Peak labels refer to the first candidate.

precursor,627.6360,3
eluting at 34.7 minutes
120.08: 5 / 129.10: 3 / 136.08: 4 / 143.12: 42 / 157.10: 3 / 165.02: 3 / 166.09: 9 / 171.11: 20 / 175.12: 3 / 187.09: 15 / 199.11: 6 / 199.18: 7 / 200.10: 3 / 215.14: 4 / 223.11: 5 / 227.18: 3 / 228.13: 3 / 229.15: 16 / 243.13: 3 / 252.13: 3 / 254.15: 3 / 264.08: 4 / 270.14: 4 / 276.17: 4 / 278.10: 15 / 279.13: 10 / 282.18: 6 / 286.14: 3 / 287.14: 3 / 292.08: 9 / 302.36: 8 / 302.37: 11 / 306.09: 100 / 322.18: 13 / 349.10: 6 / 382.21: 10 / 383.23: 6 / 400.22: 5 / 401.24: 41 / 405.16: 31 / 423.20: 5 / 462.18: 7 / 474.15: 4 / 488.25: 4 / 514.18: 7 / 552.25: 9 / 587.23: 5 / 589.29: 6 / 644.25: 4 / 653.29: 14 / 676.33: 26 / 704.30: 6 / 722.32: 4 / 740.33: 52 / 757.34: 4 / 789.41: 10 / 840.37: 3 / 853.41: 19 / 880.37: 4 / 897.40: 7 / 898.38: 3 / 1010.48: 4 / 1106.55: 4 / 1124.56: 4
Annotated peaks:
- 143.12: a2
- 171.11: b2
- 175.12: y1
- 276.17: y2
- 286.14: b3
- 423.20: y3
- 474.15: int(DDEN)
- 488.25: y4-CH4SO
- 552.25: y4
- 589.29: y5-CH4SO
- 644.25: b6
- 653.29: y5
- 676.33: y6-CH4SO
- 722.32: y6-H2O
- 740.33: y6
- 757.34: b7
- 789.41: y7-CH4SO
- 853.41: y7
- 897.40: b9-H2O
- 898.38: b9-NH3
- 1010.48: b10-H2O
- 1106.55: y10-H2O
- 1124.56: y10
Putative IDs:
#1 AVDDENLGTLISTEM[Oxidation]TR (very high, 99%)
Molecular formula: C76H129N21O32S
Calculated mass: 1879.8833 Da
Bonds covered: 11 of 16
Stretches of unproven order: A1-V2, D4-N6, G8-L10

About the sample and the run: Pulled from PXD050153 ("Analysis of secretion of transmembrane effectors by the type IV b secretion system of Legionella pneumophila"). In terms of species, the sample is from Legionella pneumophila. Digestion: trypsin. Acquisition details: instrument Q Exactive, fragmentation HCD.